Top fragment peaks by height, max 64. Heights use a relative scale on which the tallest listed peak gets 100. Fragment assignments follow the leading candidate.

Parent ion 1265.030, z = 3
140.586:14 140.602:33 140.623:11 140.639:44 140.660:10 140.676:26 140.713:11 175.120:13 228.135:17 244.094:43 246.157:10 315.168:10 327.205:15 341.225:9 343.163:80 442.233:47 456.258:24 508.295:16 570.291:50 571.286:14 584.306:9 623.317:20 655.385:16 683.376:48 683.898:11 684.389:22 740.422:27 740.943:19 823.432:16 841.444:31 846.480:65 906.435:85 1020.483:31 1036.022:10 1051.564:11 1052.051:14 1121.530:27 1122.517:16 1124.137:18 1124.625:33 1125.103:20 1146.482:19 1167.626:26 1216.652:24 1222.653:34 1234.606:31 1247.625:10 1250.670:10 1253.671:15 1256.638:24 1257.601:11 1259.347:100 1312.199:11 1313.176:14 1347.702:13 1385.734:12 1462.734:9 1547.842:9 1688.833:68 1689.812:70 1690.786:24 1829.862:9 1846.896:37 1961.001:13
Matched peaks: 341.23 is b3, 456.26 is b4, 683.90 is b13^2, 740.42 is b14^2, 846.48 is b16^2, 1051.56 is y20^2, 1259.35 is parent-NH3^3
Best hit: ALRDRLESGLLAAIPDAVVNGDTANRLPNTSNIAFK (confidence 60%)
Precursor neutral mass: 3792.068 Da
Probable second peptide in the scan: DGAVVQIGTPEDILTNPADDYVAR/2 at m/z 1265.13, with 175.12 is y1, 244.09 is b3, 246.16 is y2, 343.16 is b4, 442.23 is b5, 570.29 is b6, 623.32 is y5, 683.38 is b7, 841.44 is b9, 906.44 is y8, 1020.48 is y9, 1121.53 is y10, 1234.61 is y11, 1347.70 is y12, 1846.90 is y17

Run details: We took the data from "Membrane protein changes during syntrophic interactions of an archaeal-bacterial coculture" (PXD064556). Species in the dataset: Nitratidesulfovibrio vulgaris str. Hildenborough and Methanococcus maripaludis S2. Experimental condition: material: whole cells; medium: CCMA medium, anaerobic, 37 °C; time: stationary phase. Protease for the digest: trypsin. Precursors were fragmented using HCD; instrument: Orbitrap Exploris 480.